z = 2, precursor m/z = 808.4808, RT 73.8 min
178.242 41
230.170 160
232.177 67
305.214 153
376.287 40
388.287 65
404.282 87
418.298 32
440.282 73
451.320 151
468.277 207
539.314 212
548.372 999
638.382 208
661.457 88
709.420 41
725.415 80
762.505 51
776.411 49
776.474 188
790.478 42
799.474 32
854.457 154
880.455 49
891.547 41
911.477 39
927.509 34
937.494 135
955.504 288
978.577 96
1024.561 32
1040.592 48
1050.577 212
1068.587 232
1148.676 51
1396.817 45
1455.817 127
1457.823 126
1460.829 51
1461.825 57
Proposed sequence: (tmtpro)-YAVSETIPK(tmtpro) (confident, 99%)
Molecular formula: C62[13C]14H124N12[15N]4O21 | Calculated monoisotopic mass: 1614.9478 Da | Precursor error: -0.5 ppm | Bonds covered: 8 of 8 | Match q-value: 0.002 | Protein match: Xaa-Pro aminopeptidase 1 (XPNPEP1, Q9NQW7) | Position in protein: 296-304 | Protein's organism: Homo sapiens | Precursor neutral mass: 1614.947 Da | Stretches of unproven order: none
Fragment assignments: 305.214 (tag ion), 440.282 (a1), 451.320 (y1), 468.277 (b1), 539.314 (b2), 548.372 (y2), 638.382 (b3), 661.457 (y3), 725.415 (b4), 762.505 (y4), 799.474 (p-H2O^2), 854.457 (b5), 891.547 (y5), 927.509 (a6), 937.494 (b6-H2O), 955.504 (b6), 978.577 (y6), 1040.592 (a7), 1050.577 (b7-H2O), 1068.587 (b7), 1148.676 (y8)

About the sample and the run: The sample was taken from Homo sapiens. Sample conditions: strain: GSC456; material: glioblastoma stem cells; health: glioblastoma; fraction: 04. Cleavage enzyme: trypsin. Note that the data were acquired on Orbitrap Fusion Lumos with HCD fragmentation.